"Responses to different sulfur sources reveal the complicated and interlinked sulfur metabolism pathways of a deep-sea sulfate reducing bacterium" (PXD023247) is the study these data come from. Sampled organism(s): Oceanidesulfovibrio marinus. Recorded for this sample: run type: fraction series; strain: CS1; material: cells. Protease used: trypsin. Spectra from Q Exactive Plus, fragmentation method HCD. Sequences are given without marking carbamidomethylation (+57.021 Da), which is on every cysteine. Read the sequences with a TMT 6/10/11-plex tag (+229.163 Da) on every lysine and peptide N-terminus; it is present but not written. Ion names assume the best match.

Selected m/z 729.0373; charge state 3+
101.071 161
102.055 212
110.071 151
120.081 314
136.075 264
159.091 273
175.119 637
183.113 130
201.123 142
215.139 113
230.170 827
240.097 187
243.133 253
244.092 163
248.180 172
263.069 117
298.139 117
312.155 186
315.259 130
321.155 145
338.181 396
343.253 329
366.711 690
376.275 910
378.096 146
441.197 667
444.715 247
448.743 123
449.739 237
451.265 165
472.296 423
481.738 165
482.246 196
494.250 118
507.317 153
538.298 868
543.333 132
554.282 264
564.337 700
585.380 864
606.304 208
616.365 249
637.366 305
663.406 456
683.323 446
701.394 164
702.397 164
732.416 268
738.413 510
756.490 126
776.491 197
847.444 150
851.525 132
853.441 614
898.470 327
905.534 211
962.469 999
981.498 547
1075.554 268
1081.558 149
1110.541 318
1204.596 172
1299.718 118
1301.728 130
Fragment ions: y1 +R (175.119) | y2 +Y (338.181) | y3 +I (451.265) | y4 +S (538.298) | y5 +V (637.366) | y6 +T (738.413) | y7 +D (853.441) | y8 +Q (981.498) | y9 +E (1110.541) | b1 +L (343.253) | b2 +E (472.296) | b3 +I (585.380) | b4 +M[+15.9949] (732.416) | b5 +D (847.444) | b6 +D (962.469) | b7 +L (1075.554) | b8 +E (1204.596) | y2-NH3 (321.155) | y8-H2O++ (482.246) | b6-CH4SO (898.470) | a1 (315.259) | int. TV-H2O (183.113) | int. TV (201.123) | int. EI-CO (215.139) | int. EI (243.133) | int. QD (244.092) | int. M[+15.9949]D (263.069) | int. M[+15.9949]DD (378.096) | immonium Q (101.071) | immonium E (102.055) | immonium Y (136.075) | tag ion (230.170)
Ranking:
#1 LEIM[+15.9949]DDLEQDTVSIYR (prob. 0.99)
Precursor error: +3.6 ppm
Matched intensity: 57%
Backbone bonds with an ion: 15 of 15
Protein match: Threonine--tRNA ligase (thrS, A0ABX6NJM7)
Location: 157-172
Order taken from the database: none